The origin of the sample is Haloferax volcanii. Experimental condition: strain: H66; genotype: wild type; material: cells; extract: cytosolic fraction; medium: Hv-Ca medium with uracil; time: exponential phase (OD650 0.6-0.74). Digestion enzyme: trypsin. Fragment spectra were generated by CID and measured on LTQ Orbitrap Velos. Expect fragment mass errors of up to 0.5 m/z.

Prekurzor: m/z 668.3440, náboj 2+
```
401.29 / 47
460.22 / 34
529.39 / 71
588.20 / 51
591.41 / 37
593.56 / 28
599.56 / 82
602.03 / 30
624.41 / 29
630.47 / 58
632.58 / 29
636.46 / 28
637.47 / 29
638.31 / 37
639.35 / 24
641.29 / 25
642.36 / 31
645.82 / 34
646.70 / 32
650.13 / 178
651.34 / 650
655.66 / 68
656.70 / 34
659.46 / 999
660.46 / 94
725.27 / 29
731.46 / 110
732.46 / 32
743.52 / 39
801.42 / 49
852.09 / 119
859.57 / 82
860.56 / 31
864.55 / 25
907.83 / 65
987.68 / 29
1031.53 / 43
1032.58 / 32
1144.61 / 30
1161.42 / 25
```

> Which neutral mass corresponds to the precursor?
1334.673 Da, i.e. (m/z − 1.00728) × 2.

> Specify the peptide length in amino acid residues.
11 amino acid residues.

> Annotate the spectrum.
y3 = 401.29, y4 = 529.39, y5 = 660.46, y6 = 731.46, y7 = 859.57, y8 = 987.68, y5-H2O = 642.36, b4-NH3 = 460.22, b5-NH3 = 588.20, b9-NH3 = 1031.53, b10-NH3 = 1144.61, precursor-H2O 2+ = 659.46, y6 iso1 = 732.46, y7 iso1 = 860.56, b9-NH3 iso1 = 1032.58

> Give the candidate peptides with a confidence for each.
QGYQQAMQLIR
Conf.: 99%